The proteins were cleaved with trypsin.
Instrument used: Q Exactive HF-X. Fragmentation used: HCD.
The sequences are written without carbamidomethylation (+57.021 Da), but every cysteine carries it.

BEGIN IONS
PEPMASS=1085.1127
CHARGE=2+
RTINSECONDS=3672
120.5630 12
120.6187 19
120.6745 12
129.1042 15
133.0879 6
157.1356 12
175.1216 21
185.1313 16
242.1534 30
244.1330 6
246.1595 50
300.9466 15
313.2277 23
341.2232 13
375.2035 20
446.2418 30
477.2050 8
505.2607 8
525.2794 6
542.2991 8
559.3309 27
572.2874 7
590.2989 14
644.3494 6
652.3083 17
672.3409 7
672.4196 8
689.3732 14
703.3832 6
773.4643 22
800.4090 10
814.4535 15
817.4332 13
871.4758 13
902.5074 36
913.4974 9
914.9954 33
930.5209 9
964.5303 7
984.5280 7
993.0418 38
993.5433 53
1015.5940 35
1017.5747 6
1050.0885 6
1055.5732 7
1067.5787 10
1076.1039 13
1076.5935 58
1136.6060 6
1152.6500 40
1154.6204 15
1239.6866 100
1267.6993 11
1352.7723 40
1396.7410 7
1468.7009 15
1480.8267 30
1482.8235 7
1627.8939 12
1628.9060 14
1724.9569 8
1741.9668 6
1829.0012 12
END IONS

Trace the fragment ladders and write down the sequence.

The precursor, m/z 1085.1127 with charge state 2+, has neutral mass 2168.211 Da.

y-ion ladder, read starting at the C-terminus, from H2O plus a proton (19.018):
y1 175.1216: +156.1038 = R
y2 246.1595: +71.0379 = A
y3 375.2035: +129.0440 = E
y4 446.2418: +71.0383 = A
y5 559.3309: +113.0891 = L/I
y6 672.4196: +113.0887 = L/I
y7 773.4643: +101.0447 = T
y8 902.5074: +129.0431 = E
y9 1015.5940: +113.0866 = L/I
y10 1152.6500: +137.0560 = H
y11 1239.6866: +87.0366 = S
y12 1352.7723: +113.0857 = L/I
y13 1480.8267: +128.0544 = Q
y14 1627.8939: +147.0672 = F
Last y ion to MH+: 541.32 = residues not identified by this step

b series (read from the N-terminus; start 1.007, a proton):
b2 185.1313: +184.1240 = tentatively A + L/I, order unknown
b3 242.1534: +57.0221 = G
b4 341.2232: +99.0698 = V
b6 542.2991: +201.0759 = tentatively N + S, order unknown
b7 689.3732: +147.0741 = F
b8 817.4332: +128.0600 = Q
b9 930.5209: +113.0877 = L/I
b11 1154.6204: +224.0995 = tentatively H + S, order unknown
b12 1267.6993: +113.0789 = L/I
b13 1396.7410: +129.0417 = E

What the steps support is (184.1240 Da)GV(201.0759 Da)FQLSHLETLLAEAR; they leave the rest open. Any L could be I.

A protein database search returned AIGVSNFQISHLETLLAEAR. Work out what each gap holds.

184.1240 = AI (calculated 184.121)
201.0759 = SN (calculated 201.075)
Its calculated mass is 2168.159 Da, and the precursor gives 2168.211.

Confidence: 0.90
Matched peaks: 175.1216 (y1), 246.1595 (y2), 375.2035 (y3), 446.2418 (y4), 559.3309 (y5), 672.4196 (y6), 773.4643 (y7), 902.5074 (y8), 1015.5940 (y9), 1152.6500 (y10), 1239.6866 (y11), 1352.7723 (y12), 1480.8267 (y13), 1627.8939 (y14), 814.4535 (y14++), 871.4758 (y15++), 914.9954 (y16++), 964.5303 (y17++), 993.0418 (y18++), 185.1313 (b2), 242.1534 (b3), 341.2232 (b4), 542.2991 (b6), 689.3732 (b7), 817.4332 (b8), 930.5209 (b9), 1154.6204 (b11), 1267.6993 (b12), 1396.7410 (b13), 984.5280 (y18-NH3++), 525.2794 (b6-NH3), 672.3409 (b7-NH3), 800.4090 (b8-NH3), 913.4974 (b9-NH3), 1136.6060 (b11-H2O), 157.1356 (a2), 313.2277 (a4), 1076.1039 (parent-H2O++), 1076.5935 (parent-NH3++), 244.1330 (int(GVS)), 993.5433 (y18++ isotope), 1628.9060 (y14 isotope)